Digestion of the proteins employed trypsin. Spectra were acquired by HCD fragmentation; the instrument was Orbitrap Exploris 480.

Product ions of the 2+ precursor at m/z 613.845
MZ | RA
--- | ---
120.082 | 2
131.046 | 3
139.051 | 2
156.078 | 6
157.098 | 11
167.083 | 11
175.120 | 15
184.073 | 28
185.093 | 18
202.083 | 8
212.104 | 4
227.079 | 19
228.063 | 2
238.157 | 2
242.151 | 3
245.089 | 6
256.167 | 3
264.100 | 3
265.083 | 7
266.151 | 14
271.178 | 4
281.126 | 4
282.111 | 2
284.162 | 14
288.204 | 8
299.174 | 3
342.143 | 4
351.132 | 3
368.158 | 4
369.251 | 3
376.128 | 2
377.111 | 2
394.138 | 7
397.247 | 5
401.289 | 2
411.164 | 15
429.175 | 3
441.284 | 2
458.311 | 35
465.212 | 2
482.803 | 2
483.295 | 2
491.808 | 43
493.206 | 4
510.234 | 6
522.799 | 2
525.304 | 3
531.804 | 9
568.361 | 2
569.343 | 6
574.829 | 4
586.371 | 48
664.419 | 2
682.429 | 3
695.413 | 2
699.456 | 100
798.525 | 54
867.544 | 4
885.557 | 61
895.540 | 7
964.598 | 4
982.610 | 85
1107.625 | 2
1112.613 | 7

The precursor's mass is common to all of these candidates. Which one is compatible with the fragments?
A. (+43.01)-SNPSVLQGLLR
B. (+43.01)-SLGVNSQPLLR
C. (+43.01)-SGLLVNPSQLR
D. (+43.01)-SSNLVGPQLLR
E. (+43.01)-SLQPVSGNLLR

Option A, (+43.01)-SNPSVLQGLLR.

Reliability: 0.90
Peaks accounted for:
131.046  b1
157.098  internal PS-CO
167.083  internal PS-H2O
175.120  y1
185.093  internal PS
212.104  internal NP
227.079  b2-H2O
228.063  b2-NH3
242.151  internal LQ
245.089  b2
266.151  internal PSV-H2O
271.178  y2-NH3
284.162  internal PSV
288.204  y2
299.174  internal LQG
342.143  b3
397.247  internal PSVL
401.289  y3
411.164  b4-H2O
429.175  b4
441.284  y4-NH3
458.311  y4
482.803  y9-H2O^2+
483.295  y9-NH3^2+
491.808  y9^2+
510.234  b5-H2O
525.304  internal PSVLQ
569.343  y5-NH3
586.371  y5
682.429  y6-NH3
699.456  y6
798.525  y7
867.544  y8-H2O
885.557  y8
964.598  y9-H2O
982.610  y9